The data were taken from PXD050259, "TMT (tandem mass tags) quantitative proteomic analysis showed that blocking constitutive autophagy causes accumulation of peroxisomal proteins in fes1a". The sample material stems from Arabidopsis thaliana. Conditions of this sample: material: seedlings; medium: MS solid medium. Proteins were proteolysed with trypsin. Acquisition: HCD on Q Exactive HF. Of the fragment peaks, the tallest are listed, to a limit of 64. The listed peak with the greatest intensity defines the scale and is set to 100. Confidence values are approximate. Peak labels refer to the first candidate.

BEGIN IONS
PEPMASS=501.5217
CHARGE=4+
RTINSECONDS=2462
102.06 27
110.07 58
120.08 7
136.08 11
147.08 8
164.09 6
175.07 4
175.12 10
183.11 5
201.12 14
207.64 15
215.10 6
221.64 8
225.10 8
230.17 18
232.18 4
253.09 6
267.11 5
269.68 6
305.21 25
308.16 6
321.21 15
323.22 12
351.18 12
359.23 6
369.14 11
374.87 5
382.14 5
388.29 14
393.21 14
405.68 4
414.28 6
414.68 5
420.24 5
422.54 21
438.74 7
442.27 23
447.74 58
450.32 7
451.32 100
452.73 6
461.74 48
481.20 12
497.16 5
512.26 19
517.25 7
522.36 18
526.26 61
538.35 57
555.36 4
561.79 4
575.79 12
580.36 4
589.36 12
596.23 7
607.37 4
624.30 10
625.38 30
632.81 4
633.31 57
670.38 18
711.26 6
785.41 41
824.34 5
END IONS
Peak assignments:
451.32  y1
538.35  y2
269.68  y2^2
625.38  y3
442.27  b1
221.64  b1^2
555.36  b2
670.38  b3
785.41  b4
393.21  b4^2
461.74  b5^2
308.16  b5^3
526.26  b6^2
351.18  b6^3
575.79  b7^2
633.31  b8^2
422.54  b8^3
607.37  y3-H2O
452.73  b5-H2O^2
517.25  b6-H2O^2
624.30  b8-H2O^2
414.28  a1
147.08  internal SS-CO
175.07  internal SS
183.11  internal IS-H2O
201.12  internal IS
215.10  internal VD
225.10  internal DH-CO
253.09  internal DH
267.11  internal HE
382.14  internal DHE
481.20  internal LDDH
497.16  internal DDHE
102.06  immonium E
110.07  immonium H
305.21  cleaved tag
Shortlist:
1. (+304.21)-HLDDHEVDISSK(+304.21), firm, 99%
Elemental formula: C74[13C]14H141N19[15N]4O29
Monoisotopic mass: 2002.0617 Da
Intensity explained: 71%
Bond coverage: 11 of 11
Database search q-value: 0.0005
Stretches of unproven order: none